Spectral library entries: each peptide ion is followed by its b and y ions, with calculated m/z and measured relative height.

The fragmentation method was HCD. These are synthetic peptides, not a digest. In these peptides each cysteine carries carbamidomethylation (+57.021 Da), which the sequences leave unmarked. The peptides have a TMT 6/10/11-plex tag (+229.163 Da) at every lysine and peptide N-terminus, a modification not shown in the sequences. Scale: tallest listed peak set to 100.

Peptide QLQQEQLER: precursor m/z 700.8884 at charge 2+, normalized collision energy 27
175.119;100 "y1"
304.162;7 "y2"
358.229;66 "b1"
417.246;7 "y3"
471.313;36 "b2"
545.304;49 "y4"
599.371;34 "b3"
674.347;11 "y5"
727.430;18 "b4"
802.405;12 "y6"
856.473;37 "b5"
930.464;19 "y7"
984.531;19 "b6"
1043.548;27 "y8"
1097.615;11 "b7"
1226.658;35 "b8"

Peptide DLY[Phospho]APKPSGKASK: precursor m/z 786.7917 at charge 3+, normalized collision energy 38
345.197;100 "b1"
376.276;70 "y1"
446.305;4 "y4++"
458.281;80 "b2"
463.308;19 "y2"
474.816;12 "y5++"
518.332;3 "y6++"
534.345;22 "y3"
566.858;97 "y7++"
613.833;89 "b6++"
701.311;38 "b3"
745.487;8 "y8++"
772.348;35 "b4"
794.013;68 "y9++"
829.532;29 "y10++"
891.603;4 "y4"
913.015;3 "b10++"
951.047;7 "y11++"
1007.589;17 "y12++"
1132.709;62 "y7"
1226.659;11 "b6"

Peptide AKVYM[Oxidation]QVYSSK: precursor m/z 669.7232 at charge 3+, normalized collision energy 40
301.207;14 "b1"
329.736;25 "b2++"
376.276;36 "y1"
379.270;34 "b3++"
460.802;60 "b4++"
463.308;39 "y2"
534.320;20 "b5++"
550.340;71 "y3"
598.349;19 "b6++"
647.883;6 "b7++"
658.465;15 "b2"
713.403;100 "y4"
729.415;2 "b8++"
757.534;12 "b3"
812.472;28 "y5"
920.597;14 "b4"
940.530;14 "y6"
1067.632;2 "b5"
1250.629;2 "y8"
1631.887;4 "b10"

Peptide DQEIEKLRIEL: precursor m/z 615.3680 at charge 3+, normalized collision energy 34
132.102;9 "y1"
261.145;5 "y2"
345.197;77 "b1"
374.229;3 "y3"
473.256;26 "b2"
500.839;49 "y6++"
530.330;11 "y4"
565.361;23 "y7++"
601.345;100 "b6++"
602.298;98 "b3"
621.903;65 "y8++"
643.414;14 "y5"
657.887;46 "b7++"
686.424;10 "y9++"
735.938;6 "b8++"
750.453;73 "y10++"
1129.714;5 "y7"
1242.798;2 "y8"

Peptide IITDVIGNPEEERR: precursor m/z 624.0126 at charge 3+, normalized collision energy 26
166.114;71 "y2++"
175.119;18 "y1"
230.635;20 "y3++"
295.156;14 "y4++"
331.220;11 "y2"
343.254;12 "b1"
408.204;24 "y6++"
456.338;6 "b2"
460.263;2 "y3"
465.225;6 "y7++"
493.736;8 "y8++"
550.278;5 "y9++"
557.386;3 "b3"
599.812;100 "y10++"
657.326;2 "y11++"
672.413;70 "b4"
707.850;5 "y12++"
764.392;14 "y13++"
771.481;28 "b5"
815.401;7 "y6"
848.459;14 "b13++"
884.565;7 "b6"
929.444;2 "y7"
941.587;7 "b7"
1055.630;10 "b8"
1281.725;2 "b10"
1410.768;2 "b11"
1539.810;6 "b12"